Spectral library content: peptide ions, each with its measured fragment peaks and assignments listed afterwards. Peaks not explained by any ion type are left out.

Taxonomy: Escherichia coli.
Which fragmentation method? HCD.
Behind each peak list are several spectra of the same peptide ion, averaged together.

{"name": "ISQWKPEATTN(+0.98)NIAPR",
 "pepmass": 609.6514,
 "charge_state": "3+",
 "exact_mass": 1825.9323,
 "peaks": [[157.132,13,"int IA-CO"],[159.090,13,"W immonium"],[173.126,24,"a2"],[175.117,14,"y1"],[185.126,7,"int IA"],[201.121,24,"b2"],[216.095,27,"int SQ"],[255.144,9,"y2-NH3"],[272.168,20,"y2"],[311.169,11,"b3-H2O"],[315.178,28,"int WK"],[329.180,10,"b3"],[343.205,56,"y3"],[402.175,13,"int SQW"],[426.224,11,"b7-H2O²⁺"],[456.289,26,"y4"],[515.258,9,"b4"],[570.331,42,"y5"],[592.791,14,"y11²⁺"],[593.300,13,"y11²⁺+i"],[656.843,19,"y12²⁺"],[685.358,46,"y6"],[786.404,30,"y7"],[787.398,17,"y7+i"],[804.904,11,"y14-H2O²⁺"],[805.400,18,"y14-NH3²⁺"],[857.424,35,"y15²⁺"],[887.453,15,"y8"],[1166.572,16,"y11-H2O"],[1184.577,100,"y11"]]}
Match probability: 0.95

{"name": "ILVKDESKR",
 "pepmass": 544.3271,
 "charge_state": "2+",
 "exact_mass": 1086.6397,
 "peaks": [[84.081,21,"K-NH3 immonium"],[86.097,71,"L/I immonium"],[175.119,46,"y1"],[199.180,82,"a2"],[227.175,100,"b2"],[381.706,26,"y6²⁺"],[431.242,89,"y7²⁺"],[487.786,89,"y8²⁺"],[519.285,19,"y4"],[634.313,51,"y5"],[762.409,100,"y6"],[861.481,89,"y7"]]}
Match probability: 0.99